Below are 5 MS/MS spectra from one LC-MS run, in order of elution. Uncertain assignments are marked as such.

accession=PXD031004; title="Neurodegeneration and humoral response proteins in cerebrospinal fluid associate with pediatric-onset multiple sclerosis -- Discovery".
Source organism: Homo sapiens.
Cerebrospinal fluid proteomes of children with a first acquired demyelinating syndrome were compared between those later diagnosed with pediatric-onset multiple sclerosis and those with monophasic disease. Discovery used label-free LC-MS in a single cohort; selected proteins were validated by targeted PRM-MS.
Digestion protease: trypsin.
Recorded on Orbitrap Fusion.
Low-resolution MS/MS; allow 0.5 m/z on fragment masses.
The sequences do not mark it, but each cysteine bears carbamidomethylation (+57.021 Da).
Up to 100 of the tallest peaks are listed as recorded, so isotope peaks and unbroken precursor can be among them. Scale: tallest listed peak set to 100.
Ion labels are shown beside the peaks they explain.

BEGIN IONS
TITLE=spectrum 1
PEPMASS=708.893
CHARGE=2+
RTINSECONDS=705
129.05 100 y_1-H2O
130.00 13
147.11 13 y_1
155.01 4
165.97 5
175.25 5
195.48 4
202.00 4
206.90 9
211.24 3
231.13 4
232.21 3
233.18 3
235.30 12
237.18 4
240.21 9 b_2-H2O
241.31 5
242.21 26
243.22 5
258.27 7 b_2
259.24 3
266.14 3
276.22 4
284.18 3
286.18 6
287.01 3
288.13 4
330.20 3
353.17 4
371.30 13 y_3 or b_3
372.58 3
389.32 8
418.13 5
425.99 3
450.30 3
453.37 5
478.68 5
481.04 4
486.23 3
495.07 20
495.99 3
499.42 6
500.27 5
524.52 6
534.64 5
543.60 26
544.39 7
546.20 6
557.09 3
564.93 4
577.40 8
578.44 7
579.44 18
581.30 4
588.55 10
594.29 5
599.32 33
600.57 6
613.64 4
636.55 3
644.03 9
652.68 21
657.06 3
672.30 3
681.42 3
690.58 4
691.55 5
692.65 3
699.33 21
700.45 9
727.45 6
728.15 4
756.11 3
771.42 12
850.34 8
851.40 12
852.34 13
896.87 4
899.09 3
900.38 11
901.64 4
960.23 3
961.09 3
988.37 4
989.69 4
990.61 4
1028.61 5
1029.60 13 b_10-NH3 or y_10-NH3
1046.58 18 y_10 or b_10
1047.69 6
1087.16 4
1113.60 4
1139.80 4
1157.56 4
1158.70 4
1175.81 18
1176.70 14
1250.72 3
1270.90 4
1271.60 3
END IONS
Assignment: KELGTAGLYLHSK
Chance of being right: 50%
Other possibilities: none found

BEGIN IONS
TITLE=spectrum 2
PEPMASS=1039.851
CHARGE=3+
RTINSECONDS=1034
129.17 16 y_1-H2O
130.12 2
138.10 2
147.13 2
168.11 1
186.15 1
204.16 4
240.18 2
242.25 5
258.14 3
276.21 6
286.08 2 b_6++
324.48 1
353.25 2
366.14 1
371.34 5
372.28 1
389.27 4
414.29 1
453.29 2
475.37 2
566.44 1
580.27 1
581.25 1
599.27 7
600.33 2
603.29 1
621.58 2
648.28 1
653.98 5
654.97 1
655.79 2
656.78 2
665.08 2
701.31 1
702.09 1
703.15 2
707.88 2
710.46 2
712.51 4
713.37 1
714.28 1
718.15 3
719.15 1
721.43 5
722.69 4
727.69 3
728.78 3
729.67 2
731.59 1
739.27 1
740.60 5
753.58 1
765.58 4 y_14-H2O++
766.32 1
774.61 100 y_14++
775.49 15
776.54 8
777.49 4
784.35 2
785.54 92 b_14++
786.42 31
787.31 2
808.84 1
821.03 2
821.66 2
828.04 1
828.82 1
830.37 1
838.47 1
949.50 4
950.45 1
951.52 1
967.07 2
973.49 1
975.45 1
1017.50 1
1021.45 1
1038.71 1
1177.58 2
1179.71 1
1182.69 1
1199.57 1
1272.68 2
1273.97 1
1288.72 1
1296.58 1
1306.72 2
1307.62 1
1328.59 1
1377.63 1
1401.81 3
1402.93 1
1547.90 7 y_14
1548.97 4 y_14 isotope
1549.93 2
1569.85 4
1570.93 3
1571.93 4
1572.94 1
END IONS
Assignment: AYHGAAYLKGYVYIIGGFDSVDYFNSVK
Chance of being right: 90%
Other possibilities: none found
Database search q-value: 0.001

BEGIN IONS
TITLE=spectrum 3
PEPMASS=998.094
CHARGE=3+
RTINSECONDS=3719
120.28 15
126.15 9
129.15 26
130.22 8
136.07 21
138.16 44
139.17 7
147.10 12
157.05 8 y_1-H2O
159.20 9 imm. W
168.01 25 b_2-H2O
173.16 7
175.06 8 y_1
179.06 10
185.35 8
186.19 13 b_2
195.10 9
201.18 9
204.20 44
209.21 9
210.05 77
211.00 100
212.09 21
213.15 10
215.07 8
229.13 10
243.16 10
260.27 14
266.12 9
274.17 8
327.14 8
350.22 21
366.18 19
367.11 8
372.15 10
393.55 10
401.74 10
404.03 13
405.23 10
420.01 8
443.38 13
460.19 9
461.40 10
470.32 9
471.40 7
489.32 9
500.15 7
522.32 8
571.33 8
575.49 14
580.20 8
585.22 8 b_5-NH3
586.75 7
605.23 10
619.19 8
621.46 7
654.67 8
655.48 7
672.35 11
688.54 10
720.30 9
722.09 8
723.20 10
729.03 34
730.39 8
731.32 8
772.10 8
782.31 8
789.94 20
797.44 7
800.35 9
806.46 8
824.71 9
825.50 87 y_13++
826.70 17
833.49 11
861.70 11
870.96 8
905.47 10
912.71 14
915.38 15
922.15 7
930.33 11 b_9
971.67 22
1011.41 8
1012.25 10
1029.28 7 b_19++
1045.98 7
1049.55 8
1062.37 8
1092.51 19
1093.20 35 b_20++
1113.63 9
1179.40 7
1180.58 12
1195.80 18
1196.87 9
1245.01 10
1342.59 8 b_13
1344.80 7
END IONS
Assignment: QGERMGLTGEPEGLNDGEWEQEDMER
Chance of being right: 50%
Other possibilities: none found

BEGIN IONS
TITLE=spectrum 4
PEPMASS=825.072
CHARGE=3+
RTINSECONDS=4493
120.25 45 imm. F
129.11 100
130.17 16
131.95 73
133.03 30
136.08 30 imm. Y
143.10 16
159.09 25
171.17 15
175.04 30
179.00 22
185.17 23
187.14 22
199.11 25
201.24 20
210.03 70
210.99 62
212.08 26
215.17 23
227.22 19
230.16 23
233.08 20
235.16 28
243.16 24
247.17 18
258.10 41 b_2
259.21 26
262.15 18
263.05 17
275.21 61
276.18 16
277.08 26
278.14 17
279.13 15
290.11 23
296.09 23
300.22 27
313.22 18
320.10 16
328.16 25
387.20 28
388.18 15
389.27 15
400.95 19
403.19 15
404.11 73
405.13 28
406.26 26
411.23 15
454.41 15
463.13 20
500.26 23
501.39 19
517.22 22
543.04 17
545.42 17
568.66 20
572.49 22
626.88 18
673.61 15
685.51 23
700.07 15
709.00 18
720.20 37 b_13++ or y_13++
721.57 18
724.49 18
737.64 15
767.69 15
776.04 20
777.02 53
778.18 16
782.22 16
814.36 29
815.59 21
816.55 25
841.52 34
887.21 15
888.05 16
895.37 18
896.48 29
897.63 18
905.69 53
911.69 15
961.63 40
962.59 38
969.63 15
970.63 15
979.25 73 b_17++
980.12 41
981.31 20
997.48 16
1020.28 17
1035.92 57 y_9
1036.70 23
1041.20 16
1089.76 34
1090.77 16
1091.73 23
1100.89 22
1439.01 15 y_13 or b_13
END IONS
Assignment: QEVM(ox)SSFLPEGGCYELLTVIGK
Chance of being right: 90%
Other possibilities: none found
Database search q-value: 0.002

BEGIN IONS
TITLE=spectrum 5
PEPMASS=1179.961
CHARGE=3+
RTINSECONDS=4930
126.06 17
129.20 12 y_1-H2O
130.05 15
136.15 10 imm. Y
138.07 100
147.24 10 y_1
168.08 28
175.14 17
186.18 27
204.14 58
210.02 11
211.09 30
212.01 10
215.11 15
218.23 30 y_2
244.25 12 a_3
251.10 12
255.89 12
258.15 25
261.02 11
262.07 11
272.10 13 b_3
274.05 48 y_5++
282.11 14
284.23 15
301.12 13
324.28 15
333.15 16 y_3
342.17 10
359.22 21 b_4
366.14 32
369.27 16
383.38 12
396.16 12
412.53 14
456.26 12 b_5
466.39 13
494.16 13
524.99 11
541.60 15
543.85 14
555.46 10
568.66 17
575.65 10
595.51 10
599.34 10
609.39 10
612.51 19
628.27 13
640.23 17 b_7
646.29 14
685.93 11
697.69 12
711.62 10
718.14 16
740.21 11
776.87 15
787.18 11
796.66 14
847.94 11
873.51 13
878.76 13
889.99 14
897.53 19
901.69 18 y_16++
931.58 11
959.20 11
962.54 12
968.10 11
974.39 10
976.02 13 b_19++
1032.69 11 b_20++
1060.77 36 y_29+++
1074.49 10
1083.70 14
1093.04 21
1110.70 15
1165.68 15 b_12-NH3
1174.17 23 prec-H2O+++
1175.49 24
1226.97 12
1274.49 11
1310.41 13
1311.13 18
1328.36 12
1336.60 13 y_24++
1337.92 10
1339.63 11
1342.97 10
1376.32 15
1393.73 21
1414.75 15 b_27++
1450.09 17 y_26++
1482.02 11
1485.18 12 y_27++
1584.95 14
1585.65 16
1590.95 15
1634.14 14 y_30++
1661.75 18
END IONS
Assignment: TGISPLALIKGMTRPLSTLISSSQSCQYTLDAK
Chance of being right: 90%
Other possibilities: none found
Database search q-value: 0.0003